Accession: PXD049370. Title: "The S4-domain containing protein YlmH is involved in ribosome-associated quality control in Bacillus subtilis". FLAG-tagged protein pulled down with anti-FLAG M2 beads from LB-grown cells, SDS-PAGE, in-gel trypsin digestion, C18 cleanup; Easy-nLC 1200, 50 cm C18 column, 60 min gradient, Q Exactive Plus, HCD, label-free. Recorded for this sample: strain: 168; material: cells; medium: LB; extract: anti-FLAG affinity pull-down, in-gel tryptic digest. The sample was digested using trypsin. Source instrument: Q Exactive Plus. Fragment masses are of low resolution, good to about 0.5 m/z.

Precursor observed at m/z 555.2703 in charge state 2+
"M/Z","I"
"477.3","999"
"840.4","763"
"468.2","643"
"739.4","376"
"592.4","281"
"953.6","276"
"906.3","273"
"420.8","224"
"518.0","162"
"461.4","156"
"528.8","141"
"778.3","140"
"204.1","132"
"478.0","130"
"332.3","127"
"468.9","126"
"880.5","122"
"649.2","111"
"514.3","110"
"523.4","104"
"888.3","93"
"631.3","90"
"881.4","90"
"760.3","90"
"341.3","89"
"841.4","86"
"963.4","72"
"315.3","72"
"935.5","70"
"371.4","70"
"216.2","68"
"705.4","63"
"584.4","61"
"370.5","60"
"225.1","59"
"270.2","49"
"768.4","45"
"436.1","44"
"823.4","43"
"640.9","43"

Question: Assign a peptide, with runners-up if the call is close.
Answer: {"GVLTM[+15.9949]MEQGK": "confident, 98%"}

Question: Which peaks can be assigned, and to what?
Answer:
204.1: y2
270.2: b3
315.3: y3-NH3
332.3: y3
370.5: y6²⁺
371.4: b4
420.8: y7²⁺
461.4: y4
468.2: y8-H2O²⁺
477.3: y8²⁺
518.0: y9-H2O²⁺ or b5
592.4: y5
631.3: b6-H2O
649.2: b6
739.4: y6
760.3: b7-H2O
778.3: b7
823.4: y7-NH3
840.4: y7
841.4: y7 isotope
888.3: b8-H2O
906.3: b8
953.6: y8
963.4: b9

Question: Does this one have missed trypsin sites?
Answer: None present.